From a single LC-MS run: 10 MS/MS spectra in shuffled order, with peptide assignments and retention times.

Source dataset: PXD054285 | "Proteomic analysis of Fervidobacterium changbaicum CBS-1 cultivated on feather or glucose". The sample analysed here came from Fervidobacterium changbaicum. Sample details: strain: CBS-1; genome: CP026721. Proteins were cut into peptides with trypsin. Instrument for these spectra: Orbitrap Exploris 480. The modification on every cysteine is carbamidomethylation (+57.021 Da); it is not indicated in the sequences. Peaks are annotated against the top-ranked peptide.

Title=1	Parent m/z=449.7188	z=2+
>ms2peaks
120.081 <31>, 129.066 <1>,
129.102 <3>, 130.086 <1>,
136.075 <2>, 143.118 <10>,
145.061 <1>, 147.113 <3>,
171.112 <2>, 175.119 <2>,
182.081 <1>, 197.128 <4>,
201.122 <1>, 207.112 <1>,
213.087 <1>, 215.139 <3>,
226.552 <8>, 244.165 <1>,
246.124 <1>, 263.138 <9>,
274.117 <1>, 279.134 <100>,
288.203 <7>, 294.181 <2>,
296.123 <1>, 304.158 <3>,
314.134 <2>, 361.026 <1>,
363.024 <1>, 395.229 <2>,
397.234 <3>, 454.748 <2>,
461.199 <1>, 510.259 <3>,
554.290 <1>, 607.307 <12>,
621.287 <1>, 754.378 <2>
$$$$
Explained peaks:
* 120.081 = imm(F)
* 129.102 = y(1)-H2O
* 130.086 = y(1)-NH3
* 145.061 = b(2)
* 147.113 = y(1)
* 274.117 = b(3)-H2O
* 294.181 = y(2)
* 296.123 = internal-PDT-H2O
* 304.158 = y(5)^2
* 314.134 = internal-PDT
* 395.229 = y(3)
* 510.259 = y(4)
* 607.307 = y(5)
* 754.378 = y(6)
Ranked matches:
  GSFPDTFK (99%)
Elution time: 47.2 minutes

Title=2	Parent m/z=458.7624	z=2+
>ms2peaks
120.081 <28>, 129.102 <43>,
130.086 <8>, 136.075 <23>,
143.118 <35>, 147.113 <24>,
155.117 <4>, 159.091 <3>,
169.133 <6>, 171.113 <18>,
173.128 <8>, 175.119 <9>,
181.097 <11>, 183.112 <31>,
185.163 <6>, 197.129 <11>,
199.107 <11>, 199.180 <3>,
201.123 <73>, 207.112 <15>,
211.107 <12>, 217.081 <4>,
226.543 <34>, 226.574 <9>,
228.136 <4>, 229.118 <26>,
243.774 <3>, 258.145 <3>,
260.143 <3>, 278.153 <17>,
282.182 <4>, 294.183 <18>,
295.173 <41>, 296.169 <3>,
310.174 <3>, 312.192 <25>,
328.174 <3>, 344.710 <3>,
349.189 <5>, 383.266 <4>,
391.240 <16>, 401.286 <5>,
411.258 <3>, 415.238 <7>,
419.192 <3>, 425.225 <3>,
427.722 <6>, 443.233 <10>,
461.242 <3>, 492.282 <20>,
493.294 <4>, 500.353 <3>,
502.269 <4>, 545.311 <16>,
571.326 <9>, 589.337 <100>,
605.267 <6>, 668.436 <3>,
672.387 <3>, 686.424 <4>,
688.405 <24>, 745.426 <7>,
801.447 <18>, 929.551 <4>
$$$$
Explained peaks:
* 129.102 = y(1)-H2O
* 130.086 = y(1)-NH3
* 147.113 = y(1)
* 169.133 = internal-VP-CO
* 171.113 = internal-PT-CO
* 181.097 = internal-PT-H2O
* 197.129 = internal-VP
* 199.107 = internal-PT
* 201.123 = a(2)
* 211.107 = b(2)-H2O
* 229.118 = b(2)
* 260.143 = y(2)-H2O
* 278.153 = y(2)
* 294.183 = internal-PTL-H2O
* 295.173 = y(5)^2
* 310.174 = b(3)-H2O
* 312.192 = internal-PTL
* 344.710 = y(6)^2
* 391.240 = y(3)
* 411.258 = internal-VPTL
* 443.233 = internal-PTLM
* 492.282 = y(4)
* 571.326 = y(5)-H2O
* 589.337 = y(5)
* 688.405 = y(6)
Ranked matches:
  EVVPTLMK (99%)
Elution time: 51.9 minutes

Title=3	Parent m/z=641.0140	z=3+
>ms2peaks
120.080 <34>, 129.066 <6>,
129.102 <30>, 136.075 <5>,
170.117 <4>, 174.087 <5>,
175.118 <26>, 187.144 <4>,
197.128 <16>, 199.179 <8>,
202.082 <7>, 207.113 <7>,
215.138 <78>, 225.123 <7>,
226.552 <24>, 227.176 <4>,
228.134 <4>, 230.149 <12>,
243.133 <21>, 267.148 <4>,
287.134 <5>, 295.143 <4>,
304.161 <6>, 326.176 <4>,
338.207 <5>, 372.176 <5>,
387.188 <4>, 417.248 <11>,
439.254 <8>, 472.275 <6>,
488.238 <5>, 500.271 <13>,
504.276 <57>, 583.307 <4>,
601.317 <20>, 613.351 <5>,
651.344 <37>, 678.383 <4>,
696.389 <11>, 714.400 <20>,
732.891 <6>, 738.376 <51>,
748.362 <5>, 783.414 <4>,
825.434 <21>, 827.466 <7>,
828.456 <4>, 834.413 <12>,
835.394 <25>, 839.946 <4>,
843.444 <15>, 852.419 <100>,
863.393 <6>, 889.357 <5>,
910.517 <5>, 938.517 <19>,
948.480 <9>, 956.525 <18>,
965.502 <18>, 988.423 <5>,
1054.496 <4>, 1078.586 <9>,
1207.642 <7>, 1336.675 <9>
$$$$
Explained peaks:
* 120.080 = imm(F)
* 174.087 = internal-NS-CO
* 175.118 = y(1)
* 199.179 = internal-IL-CO
* 202.082 = internal-NS
* 215.138 = a(2)
* 225.123 = b(2)-H2O
* 227.176 = internal-IL
* 228.134 = internal-IN
* 230.149 = internal-TK
* 243.133 = b(2)
* 287.134 = y(2)-NH3
* 304.161 = y(2)
* 326.176 = y(5)^2
* 338.207 = b(3)-H2O
* 372.176 = internal-EEL
* 387.188 = internal-KEE
* 417.248 = y(3)
* 439.254 = b(4)-H2O
* 472.275 = internal-LTKE
* 488.238 = internal-TKEE
* 500.271 = internal-KEEL
* 504.276 = y(4)
* 651.344 = y(5)
* 696.389 = b(6)-H2O
* 714.400 = b(6)
* 732.891 = y(12)^2
* 738.376 = y(6)
* 783.414 = y(13)^2
* 825.434 = b(7)-H2O
* 834.413 = y(7)-H2O
* 835.394 = y(7)-NH3
* 839.946 = y(14)^2
* 843.444 = b(7)
* 852.419 = y(7)
* 938.517 = b(8)-H2O
* 948.480 = y(8)-NH3
* 956.525 = b(8)
* 965.502 = y(8)
* 1078.586 = y(9)
* 1336.675 = y(11)
Ranked matches:
  EILTKEELINSFSLER (99%)
Elution time: 79.0 minutes

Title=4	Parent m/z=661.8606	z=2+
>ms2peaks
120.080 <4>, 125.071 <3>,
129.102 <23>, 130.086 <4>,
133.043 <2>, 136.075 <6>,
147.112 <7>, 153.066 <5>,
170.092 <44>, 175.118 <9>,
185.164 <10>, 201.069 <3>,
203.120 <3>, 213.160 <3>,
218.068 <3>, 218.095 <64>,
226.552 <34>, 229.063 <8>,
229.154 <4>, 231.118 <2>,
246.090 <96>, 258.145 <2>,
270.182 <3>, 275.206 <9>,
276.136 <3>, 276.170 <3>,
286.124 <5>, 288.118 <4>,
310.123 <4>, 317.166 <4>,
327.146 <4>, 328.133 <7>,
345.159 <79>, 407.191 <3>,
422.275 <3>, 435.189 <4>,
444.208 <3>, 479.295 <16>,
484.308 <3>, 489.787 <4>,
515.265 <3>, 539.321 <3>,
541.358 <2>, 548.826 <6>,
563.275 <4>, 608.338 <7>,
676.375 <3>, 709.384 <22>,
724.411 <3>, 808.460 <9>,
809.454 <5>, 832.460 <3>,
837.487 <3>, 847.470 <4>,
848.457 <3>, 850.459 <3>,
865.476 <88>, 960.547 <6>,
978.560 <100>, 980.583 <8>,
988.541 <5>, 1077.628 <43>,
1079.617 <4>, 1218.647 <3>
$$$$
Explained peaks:
* 120.080 = imm(F)
* 129.102 = y(1)-H2O
* 130.086 = y(1)-NH3
* 147.112 = y(1)
* 185.164 = internal-VI-CO
* 203.120 = internal-MV-CO
* 213.160 = internal-VI
* 218.095 = a(2)
* 229.063 = b(2)-NH3
* 231.118 = internal-MV
* 246.090 = b(2)
* 258.145 = internal-GVT
* 270.182 = internal-VIG
* 275.206 = y(2)
* 276.170 = internal-FK
* 288.118 = internal-TEG
* 317.166 = a(3)
* 327.146 = b(3)-H2O
* 328.133 = b(3)-NH3
* 345.159 = b(3)
* 422.275 = y(3)
* 435.189 = internal-TEGF
* 479.295 = y(4)
* 489.787 = y(9)^2
* 515.265 = b(5)
* 539.321 = y(10)^2
* 608.338 = y(5)
* 709.384 = y(6)
* 808.460 = y(7)
* 847.470 = y(8)-H2O
* 848.457 = y(8)-NH3
* 865.476 = y(8)
* 960.547 = y(9)-H2O
* 978.560 = y(9)
* 1077.628 = y(10)
Ranked matches:
  NMVIGVTEGFKK (99%)
Elution time: 49.9 minutes

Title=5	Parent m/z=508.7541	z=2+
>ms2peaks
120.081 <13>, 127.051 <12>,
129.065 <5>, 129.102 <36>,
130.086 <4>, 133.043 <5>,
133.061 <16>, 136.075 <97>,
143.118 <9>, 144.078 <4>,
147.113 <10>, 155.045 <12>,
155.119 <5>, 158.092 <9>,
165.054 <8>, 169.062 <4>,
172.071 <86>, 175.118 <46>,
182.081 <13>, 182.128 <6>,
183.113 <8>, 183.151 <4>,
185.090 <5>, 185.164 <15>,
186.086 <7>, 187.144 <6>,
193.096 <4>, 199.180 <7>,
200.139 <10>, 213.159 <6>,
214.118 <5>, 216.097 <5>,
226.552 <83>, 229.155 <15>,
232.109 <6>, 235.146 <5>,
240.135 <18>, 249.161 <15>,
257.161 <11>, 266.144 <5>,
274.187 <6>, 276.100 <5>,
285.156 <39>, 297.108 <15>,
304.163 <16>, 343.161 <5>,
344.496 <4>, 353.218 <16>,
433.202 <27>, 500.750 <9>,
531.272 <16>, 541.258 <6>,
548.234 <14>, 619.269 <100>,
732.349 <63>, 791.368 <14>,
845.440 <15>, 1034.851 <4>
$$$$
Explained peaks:
* 144.078 = a(2)
* 155.045 = b(2)-NH3
* 158.092 = y(1)-NH3
* 172.071 = b(2)
* 175.118 = y(1)
* 257.161 = a(3)
* 285.156 = b(3)
* 304.163 = y(2)
* 433.202 = y(3)
* 548.234 = y(4)
* 619.269 = y(5)
* 732.349 = y(6)
* 845.440 = y(7)
Ranked matches:
  GNLIADEER (99%)
Elution time: 30.5 minutes

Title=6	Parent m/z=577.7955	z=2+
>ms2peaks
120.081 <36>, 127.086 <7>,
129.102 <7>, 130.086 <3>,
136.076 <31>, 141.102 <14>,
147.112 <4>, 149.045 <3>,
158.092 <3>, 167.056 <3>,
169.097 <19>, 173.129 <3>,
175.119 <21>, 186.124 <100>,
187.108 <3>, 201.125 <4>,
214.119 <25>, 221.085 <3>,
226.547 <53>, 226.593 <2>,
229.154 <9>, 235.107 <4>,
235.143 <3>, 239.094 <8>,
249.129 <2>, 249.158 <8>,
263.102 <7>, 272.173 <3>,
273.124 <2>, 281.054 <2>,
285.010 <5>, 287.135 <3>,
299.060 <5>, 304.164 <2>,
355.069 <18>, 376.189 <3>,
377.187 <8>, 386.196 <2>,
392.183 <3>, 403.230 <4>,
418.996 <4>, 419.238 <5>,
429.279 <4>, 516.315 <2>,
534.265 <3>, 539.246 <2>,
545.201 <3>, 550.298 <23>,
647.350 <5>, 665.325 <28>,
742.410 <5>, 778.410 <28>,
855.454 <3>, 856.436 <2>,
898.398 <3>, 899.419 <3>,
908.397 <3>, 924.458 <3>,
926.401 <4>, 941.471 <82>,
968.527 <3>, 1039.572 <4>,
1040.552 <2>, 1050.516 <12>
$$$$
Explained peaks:
* 120.081 = imm(F)
* 136.076 = imm(Y)
* 158.092 = y(1)-NH3
* 175.119 = y(1)
* 186.124 = a(2)
* 214.119 = b(2)
* 287.135 = y(2)-NH3
* 304.164 = y(2)
* 376.189 = internal-IDF
* 392.183 = internal-YID
* 403.230 = y(3)
* 550.298 = y(4)
* 665.325 = y(5)
* 778.410 = y(6)
* 941.471 = y(7)
Ranked matches:
  NVYIDFVER (99%)
Likely co-fragmented peptide: FDEYHALAHLDFPR (3+, m/z 577.61): b(2) 263.102, y(2) 272.173, y(3) 419.238, y(4) 534.265, y(5) 647.350, y(8) 968.527, y(9) 1039.572
Elution time: 69.8 minutes

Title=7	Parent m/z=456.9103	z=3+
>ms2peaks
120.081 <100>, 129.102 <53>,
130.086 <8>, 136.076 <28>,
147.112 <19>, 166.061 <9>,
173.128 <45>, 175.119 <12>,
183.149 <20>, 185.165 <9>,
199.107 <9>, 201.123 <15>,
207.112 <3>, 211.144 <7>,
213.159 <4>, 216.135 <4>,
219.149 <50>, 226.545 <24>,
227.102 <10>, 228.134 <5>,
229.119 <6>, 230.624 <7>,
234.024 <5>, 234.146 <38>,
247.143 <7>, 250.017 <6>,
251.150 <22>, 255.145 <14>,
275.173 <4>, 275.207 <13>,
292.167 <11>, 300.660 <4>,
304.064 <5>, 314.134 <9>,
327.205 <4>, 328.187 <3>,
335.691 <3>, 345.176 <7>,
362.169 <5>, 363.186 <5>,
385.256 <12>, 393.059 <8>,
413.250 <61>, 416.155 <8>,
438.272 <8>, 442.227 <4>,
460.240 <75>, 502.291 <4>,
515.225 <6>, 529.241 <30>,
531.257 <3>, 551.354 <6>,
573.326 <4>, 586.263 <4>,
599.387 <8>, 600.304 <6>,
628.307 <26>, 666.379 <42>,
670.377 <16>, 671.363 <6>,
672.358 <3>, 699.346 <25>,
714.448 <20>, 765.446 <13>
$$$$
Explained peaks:
* 129.102 = y(1)-H2O
* 130.086 = y(1)-NH3
* 136.076 = imm(Y)
* 147.112 = y(1)
* 216.135 = y(2)-H2O
* 230.624 = y(4)^2
* 234.146 = y(2)
* 251.150 = b(2)
* 314.134 = internal-PES
* 335.691 = y(6)^2
* 345.176 = y(3)-H2O
* 363.186 = y(3)
* 416.155 = internal-HYD
* 442.227 = y(4)-H2O
* 460.240 = y(4)
* 515.225 = internal-HYDV
* 529.241 = b(4)
* 573.326 = y(5)
* 628.307 = b(5)
* 670.377 = y(6)
* 699.346 = b(6)
Ranked matches:
  IHYDVAPIPESK (99%)
Elution time: 43.1 minutes

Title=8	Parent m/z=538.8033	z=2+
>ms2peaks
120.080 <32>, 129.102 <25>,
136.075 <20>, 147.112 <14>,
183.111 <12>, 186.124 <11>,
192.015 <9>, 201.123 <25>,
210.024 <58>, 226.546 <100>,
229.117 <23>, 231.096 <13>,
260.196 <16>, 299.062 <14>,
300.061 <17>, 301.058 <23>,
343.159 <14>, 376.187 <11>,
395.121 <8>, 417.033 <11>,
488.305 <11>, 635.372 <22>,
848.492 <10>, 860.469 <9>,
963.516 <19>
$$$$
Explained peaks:
* 120.080 = imm(F)
* 129.102 = y(1)-H2O
* 147.112 = y(1)
* 201.123 = a(2)
* 229.117 = b(2)
* 260.196 = y(2)
* 343.159 = b(3)
* 376.187 = internal-FDL
* 488.305 = y(4)
* 635.372 = y(5)
* 848.492 = y(7)
* 963.516 = y(8)
Ranked matches:
  LDNVFDLLK (99%)
Elution time: 95.2 minutes

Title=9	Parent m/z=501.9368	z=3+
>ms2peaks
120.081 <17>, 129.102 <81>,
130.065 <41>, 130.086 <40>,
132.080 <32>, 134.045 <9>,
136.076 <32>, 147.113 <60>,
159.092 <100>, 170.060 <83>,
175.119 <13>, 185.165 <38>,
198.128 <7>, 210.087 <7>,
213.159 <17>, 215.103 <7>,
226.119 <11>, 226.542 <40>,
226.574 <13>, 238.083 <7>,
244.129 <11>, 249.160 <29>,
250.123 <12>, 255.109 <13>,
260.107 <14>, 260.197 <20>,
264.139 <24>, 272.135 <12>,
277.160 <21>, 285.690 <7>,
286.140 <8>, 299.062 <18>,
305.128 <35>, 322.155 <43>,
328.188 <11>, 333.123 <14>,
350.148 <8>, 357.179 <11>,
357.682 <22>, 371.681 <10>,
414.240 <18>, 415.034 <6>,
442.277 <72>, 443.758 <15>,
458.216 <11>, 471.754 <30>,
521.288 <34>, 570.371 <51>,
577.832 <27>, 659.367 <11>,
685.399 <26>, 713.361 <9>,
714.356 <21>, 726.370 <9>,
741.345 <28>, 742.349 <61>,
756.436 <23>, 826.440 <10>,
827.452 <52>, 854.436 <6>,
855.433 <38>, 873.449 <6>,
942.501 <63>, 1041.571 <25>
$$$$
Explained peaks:
* 136.076 = imm(Y)
* 159.092 = imm(W)
* 175.119 = y(1)
* 285.690 = y(5)^2
* 286.140 = internal-VDA
* 322.155 = a(2)
* 328.188 = internal-LVD
* 350.148 = b(2)
* 357.179 = internal-VDAA
* 414.240 = y(8)^2
* 442.277 = y(4)
* 471.754 = y(9)^2
* 521.288 = y(10)^2
* 570.371 = y(5)
* 577.832 = y(11)^2
* 659.367 = y(12)^2
* 685.399 = y(6)
* 756.436 = y(7)
* 942.501 = y(9)
* 1041.571 = y(10)
Ranked matches:
  WYLVDAADKPLGR (99%)
Elution time: 68.1 minutes

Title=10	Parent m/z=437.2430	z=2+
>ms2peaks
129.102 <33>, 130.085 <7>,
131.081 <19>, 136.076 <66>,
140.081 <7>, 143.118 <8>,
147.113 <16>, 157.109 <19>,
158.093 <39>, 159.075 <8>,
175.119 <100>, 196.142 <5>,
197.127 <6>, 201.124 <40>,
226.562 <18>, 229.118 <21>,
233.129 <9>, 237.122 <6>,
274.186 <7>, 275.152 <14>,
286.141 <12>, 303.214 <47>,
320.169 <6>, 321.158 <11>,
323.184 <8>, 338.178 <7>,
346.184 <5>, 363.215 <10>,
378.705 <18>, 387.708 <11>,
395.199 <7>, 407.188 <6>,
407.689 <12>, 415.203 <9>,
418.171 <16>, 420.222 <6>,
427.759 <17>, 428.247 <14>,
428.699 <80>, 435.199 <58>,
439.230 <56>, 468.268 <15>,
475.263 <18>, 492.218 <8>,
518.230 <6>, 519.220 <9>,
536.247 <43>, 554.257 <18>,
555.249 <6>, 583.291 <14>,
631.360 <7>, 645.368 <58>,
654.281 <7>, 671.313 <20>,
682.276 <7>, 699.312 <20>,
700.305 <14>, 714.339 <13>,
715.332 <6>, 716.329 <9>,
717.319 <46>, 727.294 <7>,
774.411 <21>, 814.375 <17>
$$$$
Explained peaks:
* 157.109 = y(1)-H2O
* 158.093 = y(1)-NH3
* 175.119 = y(1)
* 201.124 = a(2)
* 229.118 = b(2)
* 286.141 = b(3)
* 303.214 = y(2)
* 378.705 = y(7)-H2O^2
* 387.708 = y(7)^2
* 475.263 = y(4)
* 645.368 = y(6)
* 774.411 = y(7)
Ranked matches:
  VEGIGDKR (98%)
Elution time: 14.1 minutes